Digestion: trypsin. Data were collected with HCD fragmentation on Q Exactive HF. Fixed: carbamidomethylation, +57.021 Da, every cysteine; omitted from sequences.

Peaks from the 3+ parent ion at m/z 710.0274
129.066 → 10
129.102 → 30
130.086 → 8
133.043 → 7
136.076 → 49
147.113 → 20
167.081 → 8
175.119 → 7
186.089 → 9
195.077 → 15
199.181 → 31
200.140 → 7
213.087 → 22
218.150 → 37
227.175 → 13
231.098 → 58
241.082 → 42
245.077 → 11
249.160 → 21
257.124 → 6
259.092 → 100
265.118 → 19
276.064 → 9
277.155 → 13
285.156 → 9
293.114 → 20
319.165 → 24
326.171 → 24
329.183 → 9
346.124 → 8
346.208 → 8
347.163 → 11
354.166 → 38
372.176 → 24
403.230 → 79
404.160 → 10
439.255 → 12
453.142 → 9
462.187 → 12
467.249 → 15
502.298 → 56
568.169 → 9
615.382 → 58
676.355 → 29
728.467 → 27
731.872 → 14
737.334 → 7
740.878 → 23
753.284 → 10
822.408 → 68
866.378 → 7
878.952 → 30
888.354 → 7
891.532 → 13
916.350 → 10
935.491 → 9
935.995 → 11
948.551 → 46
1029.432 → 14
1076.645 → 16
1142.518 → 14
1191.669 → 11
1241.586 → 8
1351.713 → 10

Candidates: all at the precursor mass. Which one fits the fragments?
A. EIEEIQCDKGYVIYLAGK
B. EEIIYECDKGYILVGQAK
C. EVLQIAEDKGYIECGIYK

EEIIYECDKGYILVGQAK, candidate B. The matched b and y ions number 3 for A, 19 for B and 1 for C.

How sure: 99%
Peak identities:
y1-H2O	129.102
y1-NH3	130.086
immonium C(cam)	133.043
immonium Y	136.076
y1	147.113
int. GQ	186.089
int. II-CO	199.181
y2-H2O	200.140
y2	218.150
int. II	227.175
a2	231.098
b2-H2O	241.082
int. IY-CO	249.160
int. GQA	257.124
b2	259.092
int. YE-CO	265.118
int. CD	276.064
int. IY	277.155
int. VGQ	285.156
int. YE	293.114
y3-NH3	329.183
y3	346.208
b3-H2O	354.166
b3	372.176
y4	403.230
int. CDK	404.160
int. YEC	453.142
b4-H2O	467.249
y5	502.298
int. YECD	568.169
y6	615.382
y12++	676.355
y7	728.467
y13-H2O++	731.872
y13++	740.878
y14++	822.408
y15++	878.952
y8	891.532
y16++	935.491
y16++ 13C	935.995
y9	948.551
y10	1076.645
y11	1191.669
y12	1351.713